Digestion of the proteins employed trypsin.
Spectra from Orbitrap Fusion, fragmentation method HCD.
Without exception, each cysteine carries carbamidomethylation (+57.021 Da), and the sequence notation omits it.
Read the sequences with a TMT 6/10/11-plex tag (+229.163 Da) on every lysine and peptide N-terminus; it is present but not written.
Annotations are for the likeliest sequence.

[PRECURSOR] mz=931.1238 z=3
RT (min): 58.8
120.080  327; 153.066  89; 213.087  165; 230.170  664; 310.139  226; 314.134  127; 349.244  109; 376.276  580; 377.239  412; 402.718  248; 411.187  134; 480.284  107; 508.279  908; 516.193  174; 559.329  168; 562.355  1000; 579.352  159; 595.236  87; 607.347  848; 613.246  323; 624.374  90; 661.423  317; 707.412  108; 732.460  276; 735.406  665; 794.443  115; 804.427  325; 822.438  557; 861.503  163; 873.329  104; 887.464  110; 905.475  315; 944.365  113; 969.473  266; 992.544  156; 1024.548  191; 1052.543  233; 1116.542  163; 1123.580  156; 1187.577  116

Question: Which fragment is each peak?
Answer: {"562.355": "y2+", "508.279": "b2+", "607.347": "b3+", "735.406": "b4+", "230.170": "intact tag", "376.276": "y1+", "822.438": "b5+", "377.239": "b1+", "120.080": "imm. F", "804.427": "b5-H2O+", "613.246": "internal-PPDTSD", "661.423": "y3+", "905.475": "b6-CH4SO+", "732.460": "y4+", "969.473": "b6+", "1052.543": "b7-CH4SO+", "310.139": "internal-PPD", "516.193": "internal-PDTSD", "213.087": "internal-PD", "861.503": "y5+", "1116.542": "b7+", "579.352": "a3+", "992.544": "y6+", "1123.580": "b8-CH4SO+", "411.187": "internal-PPDT", "314.134": "internal-PDT", "1187.577": "b8+", "794.443": "a5+", "349.244": "a1+", "707.412": "a4+", "480.284": "a2+"}

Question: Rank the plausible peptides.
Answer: FMVQSM(+15.99)FAPPDTSDMEAVWK
P(correct): 0.99

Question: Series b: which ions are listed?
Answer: b1, b2, b3, b4, b5, b6, b7 and b8.

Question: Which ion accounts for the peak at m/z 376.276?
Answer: m/z 376.276 represents y1+, namely the last residue (K), charge 1+.